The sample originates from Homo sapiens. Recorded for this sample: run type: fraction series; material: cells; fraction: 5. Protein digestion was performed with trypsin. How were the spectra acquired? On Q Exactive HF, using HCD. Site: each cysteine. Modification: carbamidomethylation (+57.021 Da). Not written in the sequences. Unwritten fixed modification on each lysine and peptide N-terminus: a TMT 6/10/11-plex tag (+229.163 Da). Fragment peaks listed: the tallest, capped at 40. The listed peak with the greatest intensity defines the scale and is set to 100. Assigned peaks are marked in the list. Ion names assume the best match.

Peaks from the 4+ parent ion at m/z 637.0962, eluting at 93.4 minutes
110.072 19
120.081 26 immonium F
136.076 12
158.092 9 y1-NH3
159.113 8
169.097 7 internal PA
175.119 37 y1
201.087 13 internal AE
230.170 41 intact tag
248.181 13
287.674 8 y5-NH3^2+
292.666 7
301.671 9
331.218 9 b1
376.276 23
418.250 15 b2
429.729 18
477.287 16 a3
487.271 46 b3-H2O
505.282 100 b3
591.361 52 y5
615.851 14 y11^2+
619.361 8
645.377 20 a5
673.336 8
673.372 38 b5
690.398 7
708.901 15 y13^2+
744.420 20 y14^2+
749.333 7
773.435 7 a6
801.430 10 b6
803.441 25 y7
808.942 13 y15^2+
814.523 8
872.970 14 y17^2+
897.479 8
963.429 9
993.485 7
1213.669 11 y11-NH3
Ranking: {"TSSPAQGAEASVSALRPDLGFVR": 0.99}
Modified residues: only the fixed ones
Elemental formula: C107[13C]4H182N31[15N]O36
Bond coverage: 12 of 22
Protein match: Plasmolipin (PLLP, Q9Y342)
Residues: 12-34
Taxon: Homo sapiens
Neutral mass: 2544.356 Da
Order not fixed by the main ion series: P4-A5, G7-A8, S11-V12, S13-R16, P17-D18, L19-V22